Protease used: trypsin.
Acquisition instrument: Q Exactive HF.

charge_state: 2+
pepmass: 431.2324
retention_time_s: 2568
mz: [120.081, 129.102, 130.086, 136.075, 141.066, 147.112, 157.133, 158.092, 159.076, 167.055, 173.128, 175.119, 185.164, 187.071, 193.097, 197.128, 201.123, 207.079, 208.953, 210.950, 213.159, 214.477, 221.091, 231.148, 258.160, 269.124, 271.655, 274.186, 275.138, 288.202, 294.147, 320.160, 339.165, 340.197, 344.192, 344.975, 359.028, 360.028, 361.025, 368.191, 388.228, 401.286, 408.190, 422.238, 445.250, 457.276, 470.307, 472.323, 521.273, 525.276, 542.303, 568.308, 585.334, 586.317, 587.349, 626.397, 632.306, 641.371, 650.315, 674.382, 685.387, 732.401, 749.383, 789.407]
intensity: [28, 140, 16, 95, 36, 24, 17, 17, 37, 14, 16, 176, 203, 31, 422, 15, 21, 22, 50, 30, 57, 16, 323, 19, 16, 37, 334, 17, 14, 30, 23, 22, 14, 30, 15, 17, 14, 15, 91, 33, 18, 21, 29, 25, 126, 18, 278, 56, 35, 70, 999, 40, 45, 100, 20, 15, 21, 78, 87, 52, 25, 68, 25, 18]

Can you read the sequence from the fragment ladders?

With m/z 431.2324 and charge 2+, the precursor has a neutral mass of 860.450 Da.

y ladder, starting at 19.018 for water plus a proton, read from the C-terminus:
y1 175.119: +156.101 = R
y2 274.186: +99.067 = V
y3 388.228: +114.042 = N
y4 445.250: +57.022 = G
y5 542.303: +97.053 = P
y6 641.371: +99.068 = V
The gap from the last y ion to the whole peptide (MH+) is 220.09, which corresponds to a gap that may be G + Y (this step gives no order)

Stepping through the b ions from the N-terminus, beginning from a proton (1.007):
b2 221.091: +220.084 = a gap that may be G + Y (this step gives no order)
b3 320.160: +99.069 = V

From these steps alone: {220.084}VPGNVR.

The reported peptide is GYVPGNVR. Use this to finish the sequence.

220.084 Da is GY, whose residues add up to 220.085.
Peptide mass: 860.450 Da (calculated).

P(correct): 99%
Identified fragments: 136.075 Y immonium; 158.092 y(1)-NH3; 175.119 y(1); 193.097 a(2); 197.128 internal-VP; 221.091 b(2); 269.124 internal-PGN; 271.655 y(5) 2+; 274.186 y(2); 320.160 b(3); 368.191 internal-VPGN; 388.228 y(3); 445.250 y(4); 525.276 y(5)-NH3; 542.303 y(5); 641.371 y(6)